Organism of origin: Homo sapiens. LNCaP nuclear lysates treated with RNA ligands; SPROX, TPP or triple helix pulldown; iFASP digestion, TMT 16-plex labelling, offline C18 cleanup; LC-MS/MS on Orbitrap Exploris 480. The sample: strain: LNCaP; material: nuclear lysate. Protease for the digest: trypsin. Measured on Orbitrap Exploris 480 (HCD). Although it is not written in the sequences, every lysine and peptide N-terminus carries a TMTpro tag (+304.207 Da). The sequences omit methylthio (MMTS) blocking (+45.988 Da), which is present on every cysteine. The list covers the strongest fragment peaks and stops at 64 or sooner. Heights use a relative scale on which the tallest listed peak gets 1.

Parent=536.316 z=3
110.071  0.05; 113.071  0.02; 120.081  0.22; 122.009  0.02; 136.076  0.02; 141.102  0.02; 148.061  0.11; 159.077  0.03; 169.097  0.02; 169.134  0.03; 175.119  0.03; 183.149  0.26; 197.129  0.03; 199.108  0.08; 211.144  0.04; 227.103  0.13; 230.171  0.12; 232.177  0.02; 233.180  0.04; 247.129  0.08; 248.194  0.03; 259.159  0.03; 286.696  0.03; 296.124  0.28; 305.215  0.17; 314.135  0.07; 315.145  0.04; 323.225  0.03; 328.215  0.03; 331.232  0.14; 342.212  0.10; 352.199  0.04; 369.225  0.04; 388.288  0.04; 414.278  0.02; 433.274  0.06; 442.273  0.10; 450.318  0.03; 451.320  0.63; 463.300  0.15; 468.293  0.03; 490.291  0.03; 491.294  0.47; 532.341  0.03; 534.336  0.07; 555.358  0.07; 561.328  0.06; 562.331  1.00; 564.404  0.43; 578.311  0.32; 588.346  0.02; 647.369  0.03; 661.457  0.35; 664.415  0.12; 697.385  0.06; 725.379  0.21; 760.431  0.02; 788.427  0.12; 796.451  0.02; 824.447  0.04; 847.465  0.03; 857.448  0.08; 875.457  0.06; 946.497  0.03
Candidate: WAPESAPLK [0.99]
Elemental formula: C63[13C]14H121N13[15N]4O19 | Monoisotopic mass: 1605.9376 Da | Intensity explained: 66% | Bond coverage: 7 of 8 | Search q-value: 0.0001 | Neutral mass: 1605.926 Da | Order not shown by the fragments: P3-E4
What each peak is:
- y1 +K, 451.320
- y2 +L, 564.404
- y3 +P, 661.457
- y3(2+), 331.232
- b1 +W, 491.294
- b2 +A, 562.331
- b4 +PE, 788.427
- b5 +S, 875.457
- b6 +A, 946.497
- b5-H2O, 857.448
- a1, 463.300
- a2, 534.336
- a4, 760.431
- a5, 847.465
- AP-CO internal, 141.102
- SA internal, 159.077
- AP internal, 169.097
- PL-CO internal, 183.149
- PE-CO internal, 199.108
- PL internal, 211.144
- PE internal, 227.103
- PES-H2O internal, 296.124
- PES internal, 314.135
- whole tag, 305.215